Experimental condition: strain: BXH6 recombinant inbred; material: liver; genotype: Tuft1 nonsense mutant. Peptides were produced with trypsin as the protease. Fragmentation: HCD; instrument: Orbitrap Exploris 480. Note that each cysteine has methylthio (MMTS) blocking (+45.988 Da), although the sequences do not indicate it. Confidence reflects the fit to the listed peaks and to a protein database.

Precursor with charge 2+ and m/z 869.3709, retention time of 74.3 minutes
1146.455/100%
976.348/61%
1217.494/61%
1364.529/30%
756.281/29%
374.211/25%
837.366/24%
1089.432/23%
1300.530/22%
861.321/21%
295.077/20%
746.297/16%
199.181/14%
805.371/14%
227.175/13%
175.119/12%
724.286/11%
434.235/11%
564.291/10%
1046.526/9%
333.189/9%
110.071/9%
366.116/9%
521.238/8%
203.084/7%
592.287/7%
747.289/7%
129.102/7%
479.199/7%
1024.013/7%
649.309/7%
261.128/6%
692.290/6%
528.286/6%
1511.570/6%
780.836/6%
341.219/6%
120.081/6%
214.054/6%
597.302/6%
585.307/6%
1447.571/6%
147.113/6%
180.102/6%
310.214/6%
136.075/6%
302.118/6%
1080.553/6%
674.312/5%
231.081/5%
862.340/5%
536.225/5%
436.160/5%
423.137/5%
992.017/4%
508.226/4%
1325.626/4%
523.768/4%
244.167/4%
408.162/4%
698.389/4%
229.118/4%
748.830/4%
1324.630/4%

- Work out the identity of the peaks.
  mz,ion
175.12,y1 +R
333.19,y3 +SA
434.24,y4 +T
597.30,y5 +Y
746.30,y6 +C
861.32,y7 +D
976.35,y8 +D
1089.43,y9 +I
1146.46,y10 +G
1217.49,y11 +A
1364.53,y12 +M(+15.99)
1511.57,y13 +M(+15.99)
756.28,y13²⁺
227.18,b2 +LL
374.21,b3 +M(+15.99)
592.29,b5 +M(+15.99)A
649.31,b6 +G
1300.53,y12-CH4SO
1447.57,y13-CH4SO
724.29,y13-CH4SO²⁺
747.29,y13-H2O²⁺
310.21,b3-CH4SO
528.29,b5-CH4SO
585.31,b6-CH4SO
698.39,b7-CH4SO
199.18,a2
564.29,a5
837.37,p-CH4SO²⁺
229.12,internal ID
261.13,internal LM(+15.99)
295.08,internal M(+15.99)M(+15.99)
366.12,internal M(+15.99)M(+15.99)A
408.16,internal LM(+15.99)M(+15.99)
423.14,internal M(+15.99)M(+15.99)AG
479.20,internal LM(+15.99)M(+15.99)A
136.08,imm. Y

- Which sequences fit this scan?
  LLM(+15.99)M(+15.99)AGIDDCYTSAR, almost certain, 99%

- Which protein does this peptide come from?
  Small ribosomal subunit protein uS5 (Rps2, P27952), residues 213 to 227; it is shared, with other genes numbering 8.

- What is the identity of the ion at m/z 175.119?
  You are looking at y1 at m/z 175.119, which corresponds to the last residue (R), charge 1+.

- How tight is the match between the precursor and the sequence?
  Error +1.8 ppm vs. calculated m/z 869.3694.

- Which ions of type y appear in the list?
  y1, y3, y4, y5, y6, y7, y8, y9, y10, y11, y12 and y13.